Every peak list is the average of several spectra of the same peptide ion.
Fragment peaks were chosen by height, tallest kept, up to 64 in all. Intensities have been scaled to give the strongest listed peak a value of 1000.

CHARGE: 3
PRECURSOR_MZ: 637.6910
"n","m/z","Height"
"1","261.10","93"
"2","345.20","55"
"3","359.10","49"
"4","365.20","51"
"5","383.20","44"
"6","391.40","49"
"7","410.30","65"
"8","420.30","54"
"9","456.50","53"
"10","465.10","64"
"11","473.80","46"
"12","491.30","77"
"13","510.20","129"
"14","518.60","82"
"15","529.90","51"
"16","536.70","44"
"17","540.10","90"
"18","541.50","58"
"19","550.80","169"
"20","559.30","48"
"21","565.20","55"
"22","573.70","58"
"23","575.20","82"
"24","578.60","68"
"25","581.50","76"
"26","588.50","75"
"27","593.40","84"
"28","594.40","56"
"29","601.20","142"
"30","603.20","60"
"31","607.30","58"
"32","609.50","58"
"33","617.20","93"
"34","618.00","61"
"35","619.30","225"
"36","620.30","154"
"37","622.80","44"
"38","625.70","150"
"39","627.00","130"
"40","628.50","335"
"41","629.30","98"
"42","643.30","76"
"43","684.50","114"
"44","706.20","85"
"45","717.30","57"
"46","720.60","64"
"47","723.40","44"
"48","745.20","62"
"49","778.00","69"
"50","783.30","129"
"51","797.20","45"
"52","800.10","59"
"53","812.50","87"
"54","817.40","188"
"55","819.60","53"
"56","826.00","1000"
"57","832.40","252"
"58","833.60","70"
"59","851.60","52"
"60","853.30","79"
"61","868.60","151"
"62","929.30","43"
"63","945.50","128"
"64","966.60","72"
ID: LFPSVVPLLIDENEGIR 99%
Mods: none
Chemical formula: C88H143N21O26
Calculated mass: 1910.0513 Da
Annotation:
b2: 261.10
y3: 345.20
y9++: 529.90
b6: 643.30
y12++: 684.50
y6: 717.30
b15++: 812.50
y15++: 826.00
y7: 832.40
y7 isotope: 833.60
y8: 945.50
b9: 966.60

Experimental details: This sample is of Schizosaccharomyces pombe origin. Fragmentation = CID. MS2 resolution: low (0.5 m/z tolerance).